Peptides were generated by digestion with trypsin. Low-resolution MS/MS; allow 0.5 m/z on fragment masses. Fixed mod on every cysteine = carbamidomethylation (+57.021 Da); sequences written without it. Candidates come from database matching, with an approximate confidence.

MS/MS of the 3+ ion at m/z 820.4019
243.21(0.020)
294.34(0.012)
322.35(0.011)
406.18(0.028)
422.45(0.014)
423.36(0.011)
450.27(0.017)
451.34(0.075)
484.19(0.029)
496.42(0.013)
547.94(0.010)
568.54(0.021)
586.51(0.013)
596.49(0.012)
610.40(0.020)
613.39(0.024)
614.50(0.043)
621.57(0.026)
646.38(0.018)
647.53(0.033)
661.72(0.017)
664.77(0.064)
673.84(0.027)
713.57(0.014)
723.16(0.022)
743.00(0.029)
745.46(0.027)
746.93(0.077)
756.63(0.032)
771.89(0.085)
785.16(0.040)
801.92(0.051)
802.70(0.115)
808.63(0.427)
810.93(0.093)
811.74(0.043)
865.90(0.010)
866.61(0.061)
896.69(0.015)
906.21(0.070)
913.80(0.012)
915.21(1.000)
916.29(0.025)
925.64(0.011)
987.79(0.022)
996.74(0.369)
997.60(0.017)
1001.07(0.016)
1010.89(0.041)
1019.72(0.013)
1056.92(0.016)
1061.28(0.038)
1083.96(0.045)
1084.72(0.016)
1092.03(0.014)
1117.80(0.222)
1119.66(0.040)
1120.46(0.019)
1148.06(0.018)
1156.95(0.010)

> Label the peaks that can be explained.
621.57 = y_11(2+); 743.00 = y_14(2+); 866.61 = y_16(2+); 915.21 = y_17(2+); 996.74 = y_18(2+); 664.77 = y_18(3+); 1061.28 = y_19(2+); 1117.80 = y_20(2+); 451.34 = b_4-NH3; 613.39 = b_5-H2O; 771.89 = b_21(3+) or y_21-H2O(3+)

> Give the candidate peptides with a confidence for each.
1. QPLEYPSCGSVFQRPPGHFAGK [99%]

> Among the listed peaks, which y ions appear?
y11, y14, y16, y17, y18, y19 and y20.